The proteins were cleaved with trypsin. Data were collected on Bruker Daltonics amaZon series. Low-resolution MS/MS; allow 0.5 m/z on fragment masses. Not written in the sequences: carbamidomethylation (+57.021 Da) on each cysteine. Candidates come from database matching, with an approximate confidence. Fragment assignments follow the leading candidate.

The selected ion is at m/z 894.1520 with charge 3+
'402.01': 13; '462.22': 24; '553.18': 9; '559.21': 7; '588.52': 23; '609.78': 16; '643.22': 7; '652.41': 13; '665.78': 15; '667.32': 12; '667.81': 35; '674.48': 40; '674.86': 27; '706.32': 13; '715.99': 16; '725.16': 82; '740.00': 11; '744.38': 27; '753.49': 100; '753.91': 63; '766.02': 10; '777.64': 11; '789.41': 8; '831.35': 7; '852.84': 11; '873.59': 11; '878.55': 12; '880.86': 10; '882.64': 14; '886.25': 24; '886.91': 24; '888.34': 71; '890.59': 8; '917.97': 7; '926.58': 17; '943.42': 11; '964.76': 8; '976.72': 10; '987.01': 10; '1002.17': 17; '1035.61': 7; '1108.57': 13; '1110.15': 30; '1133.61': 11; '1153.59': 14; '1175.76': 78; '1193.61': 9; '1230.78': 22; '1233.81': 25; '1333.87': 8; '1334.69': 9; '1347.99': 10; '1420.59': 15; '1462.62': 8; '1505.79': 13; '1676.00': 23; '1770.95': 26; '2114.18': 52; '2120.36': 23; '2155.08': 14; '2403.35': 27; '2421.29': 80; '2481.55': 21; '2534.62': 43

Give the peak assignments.
462.22 -> y4, 1175.76 -> y10, 588.52 -> y10^2+, 1333.87 -> y12 +TG, 667.81 -> y12^2+, 1462.62 -> y13 +E, 852.84 -> y15^2+ +QL, 2114.18 -> y19, 1108.57 -> y20^2+ +T, 2481.55 -> y22 +HE, 777.64 -> b7, 890.59 -> b8 +L, 1347.99 -> b12, 674.48 -> b12^2+, 725.16 -> b13^2+ +T, 1505.79 -> b14 +G, 753.49 -> b14^2+, 987.01 -> b18^2+, 2120.36 -> b19 +F, 1110.15 -> b20^2+ +V, 1153.59 -> b21^2+ +S, 2421.29 -> b22 +D, 2534.62 -> b23 +I, 873.59 -> b8-NH3, 665.78 -> b12-H2O^2+, 715.99 -> b13-H2O^2+, 1770.95 -> b16-H2O, 886.25 -> b16-H2O^2+, 2403.35 -> b22-H2O, 943.42 -> b17^2+ or y17-H2O^2+, 888.34 -> precursor-H2O^3+

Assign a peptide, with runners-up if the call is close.
AKHETPLLSQLETGPWPSFVSDIK
Confidence: firm, 99%

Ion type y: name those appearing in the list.
y4, y10, y12, y13, y15, y19, y20 and y22.